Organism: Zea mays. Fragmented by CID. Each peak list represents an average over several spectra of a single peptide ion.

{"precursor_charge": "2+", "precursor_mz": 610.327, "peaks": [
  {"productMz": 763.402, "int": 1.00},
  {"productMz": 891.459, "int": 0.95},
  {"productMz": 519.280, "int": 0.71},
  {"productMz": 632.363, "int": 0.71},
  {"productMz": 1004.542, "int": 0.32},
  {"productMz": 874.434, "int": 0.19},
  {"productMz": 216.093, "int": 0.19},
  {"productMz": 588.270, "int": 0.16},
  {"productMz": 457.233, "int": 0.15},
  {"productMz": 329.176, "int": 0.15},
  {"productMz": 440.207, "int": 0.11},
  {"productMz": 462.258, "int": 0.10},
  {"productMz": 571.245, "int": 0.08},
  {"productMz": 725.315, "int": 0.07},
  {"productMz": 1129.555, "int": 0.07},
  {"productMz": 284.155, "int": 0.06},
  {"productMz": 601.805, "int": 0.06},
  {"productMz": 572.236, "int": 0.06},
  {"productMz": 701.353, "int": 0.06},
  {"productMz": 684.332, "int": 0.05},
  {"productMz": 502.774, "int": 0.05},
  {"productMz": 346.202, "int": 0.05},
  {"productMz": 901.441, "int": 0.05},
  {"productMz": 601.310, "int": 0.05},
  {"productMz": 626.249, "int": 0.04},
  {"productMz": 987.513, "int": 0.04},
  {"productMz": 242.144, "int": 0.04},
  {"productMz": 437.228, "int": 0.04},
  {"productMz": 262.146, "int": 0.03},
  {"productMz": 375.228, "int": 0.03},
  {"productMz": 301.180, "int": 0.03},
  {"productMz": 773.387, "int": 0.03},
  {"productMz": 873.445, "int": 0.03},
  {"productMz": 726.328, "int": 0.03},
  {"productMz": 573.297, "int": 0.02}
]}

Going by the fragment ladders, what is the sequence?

Since the precursor at m/z 610.327 has charge 2+, its neutral mass is 1218.639 Da.

y series from the C-terminal end, starting value H2O + H+ (19.018):
y2 262.146: +243.128 = perhaps D + K, or R + S (order unknown)
y3 375.228: +113.082 = L/I
y4 462.258: +87.030 = S
y5 519.280: +57.022 = G
y6 632.363: +113.083 = L/I
y7 763.402: +131.039 = M
y8 891.459: +128.057 = Q
y9 1004.542: +113.083 = L/I
Step from the last y ion to MH+: 215.10 = perhaps N + T, or Q + S (order unknown)

Stepping through the b ions from the N-terminus, beginning from a proton (1.007):
b2 216.093: +215.086 = perhaps N + T, or Q + S (order unknown)
b3 329.176: +113.083 = L/I
b4 457.233: +128.057 = Q
b5 588.270: +131.037 = M
b6 701.353: +113.083 = L/I

Combined: [215.086]LQMLGSL[243.128]. These steps give only the mass of each gap. Any L could be I.

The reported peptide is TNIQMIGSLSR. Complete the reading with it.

TN weighs 215.091, for the gap of 215.086.
SR weighs 243.133, for the gap of 243.128.
Total: 1218.639 Da calculated, 1218.639 Da from the precursor.

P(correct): 99%
Fragment ions: {"b2": 216.093, "internal-IQ": 242.144, "y2": 262.146, "a3": 301.180, "b3": 329.176, "y3": 375.228, "y8-H2O++": 437.228, "b4-NH3": 440.207, "b4": 457.233, "y4": 462.258, "y9++": 502.774, "y5": 519.280, "b5-NH3": 571.245, "b5": 588.270, "parent-H2O++": 601.310, "parent-NH3++": 601.805, "y6": 632.363, "b6-NH3": 684.332, "b6": 701.353, "y7": 763.402, "y8-H2O": 873.445, "y8-NH3": 874.434, "y8": 891.459, "y9-NH3": 987.513, "y9": 1004.542}